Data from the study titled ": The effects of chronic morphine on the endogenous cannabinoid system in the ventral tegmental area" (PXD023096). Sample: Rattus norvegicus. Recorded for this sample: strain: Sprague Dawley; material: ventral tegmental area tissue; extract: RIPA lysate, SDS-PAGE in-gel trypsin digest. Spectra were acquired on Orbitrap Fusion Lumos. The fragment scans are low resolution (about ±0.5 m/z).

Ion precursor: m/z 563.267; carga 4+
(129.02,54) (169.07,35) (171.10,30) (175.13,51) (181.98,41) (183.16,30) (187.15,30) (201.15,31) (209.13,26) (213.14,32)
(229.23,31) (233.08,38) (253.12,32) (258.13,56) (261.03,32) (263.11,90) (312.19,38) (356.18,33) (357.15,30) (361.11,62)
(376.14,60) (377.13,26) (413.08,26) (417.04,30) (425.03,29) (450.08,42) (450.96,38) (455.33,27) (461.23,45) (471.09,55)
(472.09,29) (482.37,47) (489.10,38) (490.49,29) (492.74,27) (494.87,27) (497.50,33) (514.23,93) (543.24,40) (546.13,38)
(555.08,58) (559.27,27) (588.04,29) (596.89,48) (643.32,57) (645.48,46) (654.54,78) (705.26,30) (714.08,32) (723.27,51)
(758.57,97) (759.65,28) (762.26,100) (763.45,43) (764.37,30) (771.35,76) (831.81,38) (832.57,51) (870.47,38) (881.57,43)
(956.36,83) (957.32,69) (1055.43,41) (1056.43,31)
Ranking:
1. LDM[+15.9949]LVFAHDHVGHGQSEGER (very high, 99%)
PTMs: oxidation on M3 | Explained intensity: 33% | Bonds covered: 13 of 19 | Organism: Rattus norvegicus | Precursor neutral mass: 2249.039 Da | Order not shown by the fragments: L1-M3, G12-H13, Q15-E17, G18-E19
Assigned peaks:
| m/z | ion |
|---|---|
| 175.13 | y1 |
| 201.15 | a2 |
| 361.11 | y3 |
| 376.14 | b3 |
| 489.10 | b4 |
| 596.89 | y11 2+ |
| 654.54 | y12 2+ |
| 705.26 | y6 |
| 723.27 | y13 2+ |
| 758.57 | y14 2+ |
| 762.26 | y7 |
| 763.45 | y7 isotope |
| 831.81 | y15 2+ |
| 881.57 | y16 2+ |
| 956.36 | y9 |
| 1055.43 | y10 |
| 1056.43 | y10 isotope |